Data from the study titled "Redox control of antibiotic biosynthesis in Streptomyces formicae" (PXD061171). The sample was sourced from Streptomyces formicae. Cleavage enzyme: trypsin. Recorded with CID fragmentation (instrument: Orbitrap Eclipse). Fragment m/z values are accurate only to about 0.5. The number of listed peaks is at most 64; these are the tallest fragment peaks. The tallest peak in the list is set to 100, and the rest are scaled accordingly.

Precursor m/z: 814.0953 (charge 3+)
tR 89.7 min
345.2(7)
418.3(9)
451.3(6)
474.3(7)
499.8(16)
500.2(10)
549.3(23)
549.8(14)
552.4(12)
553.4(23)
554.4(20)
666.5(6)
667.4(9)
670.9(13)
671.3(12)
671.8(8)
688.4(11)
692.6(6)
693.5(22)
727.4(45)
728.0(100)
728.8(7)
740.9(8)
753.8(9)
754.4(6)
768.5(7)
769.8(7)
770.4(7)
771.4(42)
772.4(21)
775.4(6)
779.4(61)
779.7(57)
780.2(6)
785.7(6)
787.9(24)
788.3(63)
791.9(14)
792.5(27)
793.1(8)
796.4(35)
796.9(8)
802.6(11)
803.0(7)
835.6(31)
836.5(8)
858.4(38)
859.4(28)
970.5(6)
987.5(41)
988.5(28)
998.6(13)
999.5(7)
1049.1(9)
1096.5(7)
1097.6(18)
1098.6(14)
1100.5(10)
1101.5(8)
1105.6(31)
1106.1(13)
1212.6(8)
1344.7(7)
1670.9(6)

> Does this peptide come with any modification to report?
Yes, a TMTpro tag on the N-terminus.

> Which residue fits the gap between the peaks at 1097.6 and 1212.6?
The gap is 115.0, which matches aspartate (D), residue mass 115.0.

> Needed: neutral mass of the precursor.
That works out to 2439.264 Da: (m/z − 1.00728) × 3.

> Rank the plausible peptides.
* (+304.21)-IAAQFYVDQLESPEAEIGR: 0.99

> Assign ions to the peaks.
b10^2+: 727.4
y7: 771.4
y9: 987.5
y8: 858.4
b12^2+: 835.6
b17^2+: 1105.6
y9 iso1: 988.5
b7^2+: 549.3
y7 iso1: 772.4
b7: 1097.6
b6^2+: 499.8
b11^2+: 791.9
b7 iso1: 1098.6
b9^2+: 670.9
b6: 998.6
b4: 688.4
y10: 1100.5
b1: 418.3
y10 iso1: 1101.5
b8: 1212.6
y3: 345.2
b6 iso1: 999.5
y4: 474.3
y7-NH3: 754.4

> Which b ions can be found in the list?
b1, b4, b6, b7, b8, b9, b10, b11, b12 and b17.

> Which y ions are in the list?
y3, y4, y7, y8, y9 and y10.